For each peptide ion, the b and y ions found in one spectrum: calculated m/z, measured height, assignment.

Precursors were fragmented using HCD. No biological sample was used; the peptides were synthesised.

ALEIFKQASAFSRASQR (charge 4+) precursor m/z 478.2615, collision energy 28
{175.119, 5} <y1>
{185.128, 20} <b2>
{303.178, 2} <y2>
{314.171, 5} <b3>
{337.177, 1} <y9³⁺>
{352.694, 1} <y6²⁺>
{390.210, 2} <y3>
{426.228, 5} <y7²⁺>
{427.255, 1} <b4>
{446.241, 10} <y12³⁺>
{461.247, 2} <y4>
{461.746, 7} <y8²⁺>
{495.264, 21} <y13³⁺>
{505.262, 15} <y9²⁺>
{532.958, 25} <y14³⁺>
{540.781, 17} <y10²⁺>
{574.324, 2} <b5>
{575.973, 100} <y15³⁺>
{603.830, 11} <b11²⁺>
{604.810, 28} <y11²⁺>
{613.667, 13} <y16³⁺>
{617.348, 2} <y5>
{668.858, 13} <y12²⁺>
{742.392, 10} <y13²⁺>
{798.934, 1} <y14²⁺>

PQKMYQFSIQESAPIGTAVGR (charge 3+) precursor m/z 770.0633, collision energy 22
{175.119, 2} <y1>
{226.119, 1} <b2>
{232.140, 4} <y2>
{243.131, 3} <b4²⁺>
{331.209, 1} <y3>
{354.214, 2} <b3>
{385.730, 37} <y8²⁺>
{402.246, 2} <y4>
{421.248, 5} <y9²⁺>
{462.226, 1} <b7²⁺>
{503.294, 2} <y5>
{505.742, 3} <b8²⁺>
{560.315, 13} <y6>
{562.284, 5} <b9²⁺>
{593.315, 6} <y12²⁺>
{626.313, 13} <b10²⁺>
{673.399, 4} <y7>
{690.834, 21} <b11²⁺>
{734.350, 12} <b12²⁺>
{769.869, 100} <b13²⁺>
{776.376, 2} <b6>
{818.395, 2} <b14²⁺>
{841.489, 11} <y9>
{874.937, 2} <b15²⁺>
{923.444, 3} <b7>
{928.521, 20} <y10>
{1010.476, 2} <b8>
{1057.564, 12} <y11>
{1123.560, 5} <b9>
{1185.622, 7} <y12>
{1298.706, 2} <y13>
{1538.731, 5} <b13>

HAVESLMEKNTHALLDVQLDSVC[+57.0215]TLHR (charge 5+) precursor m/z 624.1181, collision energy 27
{156.593, 1} <y2²⁺>
{175.119, 17} <y1>
{209.103, 15} <b2>
{263.658, 4} <y4²⁺>
{308.172, 4} <b3>
{312.178, 22} <y2>
{343.674, 24} <y5²⁺>
{384.689, 2} <b7²⁺>
{393.208, 9} <y6²⁺>
{425.262, 13} <y3>
{436.724, 21} <y7²⁺>
{437.214, 15} <b4>
{459.891, 31} <b12³⁺>
{483.570, 49} <b13³⁺>
{494.237, 14} <y8²⁺>
{519.268, 2} <y13³⁺>
{521.265, 34} <b14³⁺>
{524.246, 14} <b5>
{526.310, 36} <y4>
{550.779, 21} <y9²⁺>
{556.963, 2} <y14³⁺>
{558.959, 18} <b15³⁺>
{570.279, 3} <b10²⁺>
{597.302, 99} <b16³⁺>
{614.809, 20} <y10²⁺>
{620.803, 7} <b11²⁺>
{626.328, 4} <y16³⁺>
{630.324, 37} <b17³⁺>
{637.330, 25} <b6>
{664.343, 24} <y11²⁺>
{673.011, 73} <b18³⁺>
{686.340, 100} <y5>
{689.333, 15} <b12²⁺>
{698.025, 2} <y18³⁺>
{710.705, 4} <b19³⁺>
{721.856, 37} <y12²⁺>
{724.851, 14} <b13²⁺>
{740.723, 3} <y19³⁺>
{749.048, 23} <b20³⁺>
{768.371, 9} <b7>
{778.058, 17} <b21³⁺>
{778.398, 58} <y13²⁺>
{781.393, 10} <b14²⁺>
{783.737, 7} <y20³⁺>
{785.409, 22} <y6>
{827.418, 11} <y21³⁺>
{834.941, 15} <y14²⁺>
{837.935, 10} <b15²⁺>
{870.459, 10} <y15²⁺>
{872.441, 28} <y7>
{895.449, 23} <b16²⁺>
{897.413, 6} <b8>
{944.983, 16} <b17²⁺>
{987.468, 26} <y8>
{1009.012, 12} <b18²⁺>
{1100.552, 15} <y9>

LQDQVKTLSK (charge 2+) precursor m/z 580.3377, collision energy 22
{147.113, 14} <y1>
{234.145, 17} <y2>
{242.150, 65} <b2>
{347.229, 7} <y3>
{357.177, 17} <b3>
{448.277, 17} <y4>
{459.766, 19} <y8²⁺>
{485.235, 3} <b4>
{523.796, 38} <y9²⁺>
{584.304, 6} <b5>
{675.440, 14} <y6>
{712.399, 5} <b6>
{803.499, 14} <y7>
{813.446, 3} <b7>
{918.525, 100} <y8>
{926.531, 15} <b8>
{1013.563, 13} <b9>